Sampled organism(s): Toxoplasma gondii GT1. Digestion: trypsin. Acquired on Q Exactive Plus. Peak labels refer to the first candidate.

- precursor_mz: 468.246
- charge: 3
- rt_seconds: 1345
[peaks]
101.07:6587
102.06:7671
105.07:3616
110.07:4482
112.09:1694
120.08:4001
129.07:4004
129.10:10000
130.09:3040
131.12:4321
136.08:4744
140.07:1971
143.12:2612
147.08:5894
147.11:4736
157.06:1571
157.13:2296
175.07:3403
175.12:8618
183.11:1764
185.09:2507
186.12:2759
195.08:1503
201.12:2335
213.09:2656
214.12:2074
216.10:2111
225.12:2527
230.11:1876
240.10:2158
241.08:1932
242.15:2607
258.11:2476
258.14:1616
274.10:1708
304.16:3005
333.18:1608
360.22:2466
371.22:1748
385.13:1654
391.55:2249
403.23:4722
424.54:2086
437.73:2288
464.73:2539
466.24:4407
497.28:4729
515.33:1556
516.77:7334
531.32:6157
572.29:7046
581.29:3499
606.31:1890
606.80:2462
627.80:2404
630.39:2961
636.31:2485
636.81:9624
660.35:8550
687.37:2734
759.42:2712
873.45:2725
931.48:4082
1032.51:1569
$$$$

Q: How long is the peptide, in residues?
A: The peptide is 12 residues long.

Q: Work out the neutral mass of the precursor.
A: Subtract 1.00728 from the m/z and multiply the result by 3: 1401.716 Da.

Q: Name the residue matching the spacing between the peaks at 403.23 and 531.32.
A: Gap: 128.09 | Match: lysine (K) | Residue mass: 128.09

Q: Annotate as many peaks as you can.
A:
mz,ion
175.12,y_1
304.16,y_2
403.23,y_3
531.32,y_4
630.39,y_5
437.73,y_7 2+
931.48,y_8
466.24,y_8 2+
516.77,y_9 2+
581.29,y_10 2+
242.15,b_2
371.22,y_6-H2O 2+
572.29,y_10-H2O 2+
636.31,y_11-H2O 2+
636.81,y_11-NH3 2+
225.12,b_2-NH3
274.10,internal-TGD
101.07,imm Q
102.06,imm E
112.09,imm R-NH3

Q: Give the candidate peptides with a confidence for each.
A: IQETGDEVKVER (prob. 0.99)

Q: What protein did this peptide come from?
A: Protein phosphatase 2C domain-containing protein (TGGT1_201520, A0A125YGU4), residues 71 to 82.

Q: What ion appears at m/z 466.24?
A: The ion at m/z 466.24 is y_8 2+, corresponding to the last 8 residues (GDEVKVER), charge 2+.